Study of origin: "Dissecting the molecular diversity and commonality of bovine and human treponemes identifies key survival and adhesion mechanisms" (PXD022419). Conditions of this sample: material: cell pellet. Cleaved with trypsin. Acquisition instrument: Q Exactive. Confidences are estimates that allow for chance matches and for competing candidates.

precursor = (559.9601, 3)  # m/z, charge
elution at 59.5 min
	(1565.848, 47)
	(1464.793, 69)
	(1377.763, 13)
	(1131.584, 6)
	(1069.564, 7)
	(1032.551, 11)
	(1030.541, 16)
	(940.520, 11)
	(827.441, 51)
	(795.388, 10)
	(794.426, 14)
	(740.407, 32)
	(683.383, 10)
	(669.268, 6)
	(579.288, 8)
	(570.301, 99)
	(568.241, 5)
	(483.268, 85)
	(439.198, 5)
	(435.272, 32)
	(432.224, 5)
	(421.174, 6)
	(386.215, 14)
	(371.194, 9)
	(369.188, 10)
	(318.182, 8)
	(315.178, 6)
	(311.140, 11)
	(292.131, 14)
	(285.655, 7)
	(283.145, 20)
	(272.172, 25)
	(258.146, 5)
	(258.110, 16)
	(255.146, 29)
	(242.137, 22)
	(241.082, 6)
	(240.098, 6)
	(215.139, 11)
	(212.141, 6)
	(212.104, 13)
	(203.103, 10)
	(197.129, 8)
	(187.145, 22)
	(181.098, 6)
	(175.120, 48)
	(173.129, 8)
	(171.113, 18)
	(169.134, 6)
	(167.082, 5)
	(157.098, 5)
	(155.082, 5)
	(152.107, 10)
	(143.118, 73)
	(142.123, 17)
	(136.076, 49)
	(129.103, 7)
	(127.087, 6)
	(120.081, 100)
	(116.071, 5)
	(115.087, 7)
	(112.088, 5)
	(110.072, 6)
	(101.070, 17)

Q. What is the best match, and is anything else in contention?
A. GIFYQELSGISPNPR (99%)

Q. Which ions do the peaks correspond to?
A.
* 175.120 = y(1)+
* 272.172 = y(2)+
* 386.215 = y(3)+
* 483.268 = y(4)+
* 242.137 = y(4)++
* 570.301 = y(5)+
* 285.655 = y(5)++
* 683.383 = y(6)+
* 740.407 = y(7)+
* 827.441 = y(8)+
* 940.520 = y(9)+
* 1069.564 = y(10)+
* 171.113 = b(2)+
* 318.182 = b(3)+
* 255.146 = y(2)-NH3+
* 369.188 = y(3)-NH3+
* 143.118 = a(2)+
* 212.104 = internal PN
* 240.098 = internal QE-H2O
* 258.110 = internal QE
* 258.146 = internal LSG
* 283.145 = internal FY-CO
* 292.131 = internal YQ
* 311.140 = internal FY
* 371.194 = internal QEL
* 421.174 = internal YQE
* 439.198 = internal FYQ
* 568.241 = internal FYQE
* 101.070 = imm. Q
* 112.088 = imm. R-NH3
* 120.081 = imm. F
* 136.076 = imm. Y
Likely also present: LTSSLQVRPFDFIR/3 at m/z 560.32, with b(2)+ 215.139, y(3)+ 435.272, y(6)+ 794.426, y(11)+ 1377.763, y(12)+ 1464.793, y(13)+ 1565.848